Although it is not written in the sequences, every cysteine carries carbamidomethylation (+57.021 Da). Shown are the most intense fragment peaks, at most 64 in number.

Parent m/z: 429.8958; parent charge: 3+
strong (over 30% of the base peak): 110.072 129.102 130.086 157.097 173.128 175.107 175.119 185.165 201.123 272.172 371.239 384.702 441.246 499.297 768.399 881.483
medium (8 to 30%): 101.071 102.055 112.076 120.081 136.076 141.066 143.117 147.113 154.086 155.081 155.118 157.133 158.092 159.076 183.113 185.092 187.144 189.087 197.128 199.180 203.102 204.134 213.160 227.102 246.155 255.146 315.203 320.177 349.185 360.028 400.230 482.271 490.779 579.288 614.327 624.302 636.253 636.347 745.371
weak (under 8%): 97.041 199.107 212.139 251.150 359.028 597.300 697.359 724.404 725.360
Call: no reliable match

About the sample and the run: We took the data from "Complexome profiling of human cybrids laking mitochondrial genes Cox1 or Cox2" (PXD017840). Organism: Homo sapiens. Sample conditions: run type: fraction series; strain: 143B osteosarcoma-derived cybrid; genotype: lacking mitochondrial MT-CO2 (Cox2); extract: blue-native gel slice, in-gel tryptic digest; fraction: 30. Proteins were proteolysed with trypsin. The peptide ions were fragmented by HCD; the mass spectrometer was Q Exactive.